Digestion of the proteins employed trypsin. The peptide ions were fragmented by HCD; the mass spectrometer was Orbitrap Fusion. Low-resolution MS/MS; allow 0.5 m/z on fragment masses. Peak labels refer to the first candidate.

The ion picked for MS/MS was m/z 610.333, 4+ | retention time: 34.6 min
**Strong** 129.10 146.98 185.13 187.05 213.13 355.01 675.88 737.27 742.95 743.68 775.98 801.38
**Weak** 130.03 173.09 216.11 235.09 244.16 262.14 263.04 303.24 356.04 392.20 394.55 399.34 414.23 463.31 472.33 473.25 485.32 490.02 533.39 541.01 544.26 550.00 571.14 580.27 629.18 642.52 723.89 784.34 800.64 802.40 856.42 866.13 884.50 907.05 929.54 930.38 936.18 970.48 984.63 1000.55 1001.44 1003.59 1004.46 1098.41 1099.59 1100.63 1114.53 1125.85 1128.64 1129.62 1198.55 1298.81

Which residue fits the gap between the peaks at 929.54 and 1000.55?
Difference 71.01, in line with alanine (A) (residue mass 71.04).

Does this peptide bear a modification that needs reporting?
No, there is none to report.

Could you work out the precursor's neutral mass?
2437.303 Da; that is (m/z − 1.00728) times 4.

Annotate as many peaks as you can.
146.98	y1+
303.24	y2+
216.11	y3++
544.26	y4+
929.54	y7+
1000.55	y8+
1128.64	y9+
907.05	y16++
742.95	y20+++
775.98	y21+++
213.13	b2+
129.10	y1-H2O+
414.23	y3-NH3+
784.34	y6-NH3+
185.13	a2+
801.38	y6+ or y14++
1004.46	b19++ or y18-H2O++
930.38	y7+ isotope
1129.62	y9+ isotope

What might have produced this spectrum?
LVSLGRPDIGSSQQAQQELQRK
Confidence: firm, 99%
Competing matches: none

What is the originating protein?
Nuclear pore complex protein Nup155 (nup155.L, Q7ZWL0), residues 741 to 762.